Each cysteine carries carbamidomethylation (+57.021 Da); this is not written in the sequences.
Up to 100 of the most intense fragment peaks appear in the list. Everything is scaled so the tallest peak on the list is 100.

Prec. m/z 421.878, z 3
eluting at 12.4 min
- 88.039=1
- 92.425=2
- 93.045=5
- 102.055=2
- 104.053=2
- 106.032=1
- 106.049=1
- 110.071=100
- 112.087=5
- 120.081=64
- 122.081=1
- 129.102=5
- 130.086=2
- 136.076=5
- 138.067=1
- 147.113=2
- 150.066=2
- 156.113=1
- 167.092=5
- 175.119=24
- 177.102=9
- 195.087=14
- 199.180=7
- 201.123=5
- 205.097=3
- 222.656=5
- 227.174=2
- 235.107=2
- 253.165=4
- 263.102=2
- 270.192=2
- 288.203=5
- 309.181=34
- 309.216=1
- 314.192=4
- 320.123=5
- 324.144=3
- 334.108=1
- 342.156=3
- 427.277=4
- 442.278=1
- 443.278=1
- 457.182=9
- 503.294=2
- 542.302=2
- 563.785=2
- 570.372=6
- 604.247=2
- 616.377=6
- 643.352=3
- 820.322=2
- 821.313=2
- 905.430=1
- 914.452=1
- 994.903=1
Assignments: [(175.119, "y1"), (222.656, "y3^2"), (563.785, "y9^2"), (195.087, "b2"), (342.156, "b3"), (457.182, "b4"), (604.247, "b5"), (820.322, "b7"), (314.192, "y2-NH3"), (427.277, "y3-NH3"), (542.302, "y4-NH3"), (643.352, "y5-NH3"), (324.144, "b3-H2O"), (167.092, "a2"), (177.102, "int GF-CO"), (205.097, "int GF"), (235.107, "int FD-CO"), (263.102, "int FD"), (270.192, "int IR"), (320.123, "int GFD"), (88.039, "imm. D"), (110.071, "imm. H"), (112.087, "imm. R-NH3"), (120.081, "imm. F")]
Candidate: HGFDFTDIRR - 0.99
PTMs: none
Monoisotopic mass: 1262.6156 Da
Matched intensity: 71%
Bond coverage: 7 of 9
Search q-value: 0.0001
Residues the ladder does not order: T6-D7, I8-R9

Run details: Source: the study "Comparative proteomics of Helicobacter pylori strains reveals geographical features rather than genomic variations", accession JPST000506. Conditions of this sample: organism: Helicobacter pylori. The proteins had been digested by trypsin.